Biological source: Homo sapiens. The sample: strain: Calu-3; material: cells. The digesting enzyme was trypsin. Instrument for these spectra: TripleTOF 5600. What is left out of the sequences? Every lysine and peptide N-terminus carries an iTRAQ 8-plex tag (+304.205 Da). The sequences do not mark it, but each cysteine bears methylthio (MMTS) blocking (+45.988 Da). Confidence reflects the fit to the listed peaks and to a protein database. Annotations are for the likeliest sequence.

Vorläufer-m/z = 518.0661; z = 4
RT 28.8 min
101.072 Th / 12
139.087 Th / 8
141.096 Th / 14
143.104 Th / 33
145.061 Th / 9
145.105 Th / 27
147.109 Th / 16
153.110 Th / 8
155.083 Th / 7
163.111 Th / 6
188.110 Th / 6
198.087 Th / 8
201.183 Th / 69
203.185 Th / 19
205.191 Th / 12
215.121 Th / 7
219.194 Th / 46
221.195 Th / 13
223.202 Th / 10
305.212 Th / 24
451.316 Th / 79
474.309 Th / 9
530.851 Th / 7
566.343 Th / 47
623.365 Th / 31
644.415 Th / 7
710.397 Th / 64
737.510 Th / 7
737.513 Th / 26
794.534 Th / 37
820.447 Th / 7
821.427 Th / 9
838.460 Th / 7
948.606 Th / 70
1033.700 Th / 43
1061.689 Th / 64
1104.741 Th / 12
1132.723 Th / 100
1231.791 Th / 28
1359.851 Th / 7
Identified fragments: 101.072 is imm Q | 145.061 is internal SG | 155.083 is internal GP | 305.212 is tag ion | 451.316 is y1+ | 566.343 is y2+ | 623.365 is y3+ | 710.397 is y4+ | 737.513 is b1+ | 794.534 is b2+ | 820.447 is y5-H2O+ | 821.427 is y5-NH3+ | 838.460 is y5+ | 948.606 is b4+ | 1033.700 is a5+ | 1061.689 is b5+ | 1132.723 is b6+ | 1231.791 is b7+ | 1359.851 is b8+
Proposed peptides:
  KGPGLAVQSGDK, probability 99%
Molecular formula: C70[13C]21H157N24[15N]3O26 | Share of listed intensity explained: 66% | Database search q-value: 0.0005 | Species: Homo sapiens | Order taken from the database: P3-G4